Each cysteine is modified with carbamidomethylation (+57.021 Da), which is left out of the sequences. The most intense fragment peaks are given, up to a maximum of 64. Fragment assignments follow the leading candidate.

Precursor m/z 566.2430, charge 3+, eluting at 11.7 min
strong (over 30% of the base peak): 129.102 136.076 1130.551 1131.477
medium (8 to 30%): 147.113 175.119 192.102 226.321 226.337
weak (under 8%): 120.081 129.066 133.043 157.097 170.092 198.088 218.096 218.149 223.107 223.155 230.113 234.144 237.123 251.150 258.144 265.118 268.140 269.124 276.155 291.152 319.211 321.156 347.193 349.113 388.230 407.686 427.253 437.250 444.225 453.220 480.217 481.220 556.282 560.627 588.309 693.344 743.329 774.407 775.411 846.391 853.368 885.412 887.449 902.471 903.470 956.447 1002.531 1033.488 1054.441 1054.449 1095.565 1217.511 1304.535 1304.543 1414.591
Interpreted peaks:
147.113  y1
234.144  y2
556.282  y5
693.344  y6
853.368  y7
1054.449  y9
1217.511  y10
1304.543  y11
265.118  b2
129.102  y1-H2O
1414.591  y12-H2O
237.123  a2
133.043  imm. C(cam)
136.076  imm. Y
Proposed peptide: YTQSYSNCHGQHSK
How sure: secure, 99%
Chemical formula: C70H101N23O25S; Calculated monoisotopic mass: 1695.7060 Da; Explained intensity: 25%; Cleavages seen: 9 of 13; Measured neutral mass: 1695.707 Da

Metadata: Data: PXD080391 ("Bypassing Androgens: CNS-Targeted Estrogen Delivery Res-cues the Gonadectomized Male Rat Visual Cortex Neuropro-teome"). The material is from Rattus norvegicus. Proteolysis was carried out with trypsin. Acquisition was done on Orbitrap Exploris 480.